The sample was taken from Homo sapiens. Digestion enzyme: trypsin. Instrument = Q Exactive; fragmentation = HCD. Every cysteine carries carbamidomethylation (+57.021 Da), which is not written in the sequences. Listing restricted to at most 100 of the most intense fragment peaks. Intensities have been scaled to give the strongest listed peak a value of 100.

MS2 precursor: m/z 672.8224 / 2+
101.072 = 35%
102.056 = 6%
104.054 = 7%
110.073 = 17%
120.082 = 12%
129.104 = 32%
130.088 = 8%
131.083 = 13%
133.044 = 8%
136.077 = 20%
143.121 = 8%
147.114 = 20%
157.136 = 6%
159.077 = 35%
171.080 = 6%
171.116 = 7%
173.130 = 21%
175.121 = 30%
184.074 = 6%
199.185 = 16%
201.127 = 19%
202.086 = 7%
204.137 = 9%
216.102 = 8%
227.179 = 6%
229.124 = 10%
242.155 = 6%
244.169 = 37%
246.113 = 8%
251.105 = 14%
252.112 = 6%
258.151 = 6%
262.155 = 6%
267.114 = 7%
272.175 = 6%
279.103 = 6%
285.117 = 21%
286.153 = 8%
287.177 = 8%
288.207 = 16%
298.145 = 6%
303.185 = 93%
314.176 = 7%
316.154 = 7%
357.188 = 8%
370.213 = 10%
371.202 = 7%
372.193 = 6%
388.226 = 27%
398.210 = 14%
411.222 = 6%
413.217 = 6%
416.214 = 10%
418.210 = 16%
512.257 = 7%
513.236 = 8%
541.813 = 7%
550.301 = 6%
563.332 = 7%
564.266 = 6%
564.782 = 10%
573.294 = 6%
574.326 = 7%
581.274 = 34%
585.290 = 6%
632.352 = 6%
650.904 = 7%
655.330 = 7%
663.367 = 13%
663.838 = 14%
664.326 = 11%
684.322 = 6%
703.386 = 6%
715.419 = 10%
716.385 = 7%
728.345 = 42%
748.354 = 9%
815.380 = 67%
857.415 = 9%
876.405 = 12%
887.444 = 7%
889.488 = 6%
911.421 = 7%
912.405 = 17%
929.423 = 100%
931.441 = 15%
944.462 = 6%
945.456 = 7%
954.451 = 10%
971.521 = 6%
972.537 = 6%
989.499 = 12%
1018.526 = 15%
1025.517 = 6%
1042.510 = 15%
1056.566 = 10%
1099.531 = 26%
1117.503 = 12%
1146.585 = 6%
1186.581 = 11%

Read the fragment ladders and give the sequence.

The precursor at m/z 672.8224 with charge 2+ has a neutral mass of 1343.630 Da.

From a start of water plus a proton (19.018), the y ions read from the C-terminal end:
y1 175.121: +156.103 = R
y2 303.185: +128.064 = Q
y3 418.210: +115.025 = D
y4 581.274: +163.064 = Y
y5 728.345: +147.071 = F
y6 815.380: +87.035 = S
y7 929.423: +114.043 = N
y8 1042.510: +113.087 = L/I
y9 1099.531: +57.021 = G
Subtract the last y ion from the whole peptide (MH+): 245.11 = a gap, left open

b-ion series, N-terminus onward, starting at 1.007 (a proton):
b2 159.077: +158.070 = possibly A + S, or G + T
b3 246.113: +87.036 = S
b5 416.214: +170.101 = possibly A + V, or G + L/I

These singly charged ions give only part of the sequence: [gap 158.070]SGLNSFYDQR. L stands for leucine or isoleucine, which have the same mass.

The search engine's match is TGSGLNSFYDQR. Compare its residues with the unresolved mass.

TG accounts for the 158.070 gap (calc. 158.069).
Whole peptide: calculated 1343.611 Da, measured 1343.630.

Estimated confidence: confident
Fragment ions: {"Imm-Q": 101.07, "Imm-F": 120.08, "a2": 131.08, "Imm-Y": 136.08, "b2": 159.08, "y1": 175.12, "internal-GSG-18": 184.07, "internal-GSG": 202.09, "b3": 246.11, "y2-17": 286.15, "y2": 303.19, "internal-SGLN": 372.19, "a5": 388.23, "b5-18": 398.21, "b5": 416.21, "y3": 418.21, "b6-18": 512.26, "b6-17": 513.24, "y4": 581.27, "y5": 728.35, "y6": 815.38, "y7-18": 911.42, "y7-17": 912.41, "y7": 929.42, "y8": 1042.51, "y9": 1099.53}